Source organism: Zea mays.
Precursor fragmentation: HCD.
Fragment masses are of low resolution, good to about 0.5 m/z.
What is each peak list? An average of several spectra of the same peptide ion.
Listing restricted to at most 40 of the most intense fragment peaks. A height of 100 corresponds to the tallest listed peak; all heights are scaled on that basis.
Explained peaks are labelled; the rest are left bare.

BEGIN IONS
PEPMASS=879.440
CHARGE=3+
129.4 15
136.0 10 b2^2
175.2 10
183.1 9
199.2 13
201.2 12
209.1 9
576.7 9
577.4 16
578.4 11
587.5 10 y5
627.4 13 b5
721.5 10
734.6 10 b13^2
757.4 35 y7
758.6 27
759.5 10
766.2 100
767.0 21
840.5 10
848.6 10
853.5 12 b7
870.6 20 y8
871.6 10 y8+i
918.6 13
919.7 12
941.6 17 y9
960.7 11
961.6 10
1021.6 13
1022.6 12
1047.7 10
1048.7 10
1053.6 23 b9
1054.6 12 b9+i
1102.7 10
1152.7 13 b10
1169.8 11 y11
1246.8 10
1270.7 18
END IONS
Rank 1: RLEVEPEAEVAEDEVALGLDSTHK
Confidence: 90%
Calculated mass: 2635.2977 Da
Explained intensity: 31%
Bond coverage: 10 of 23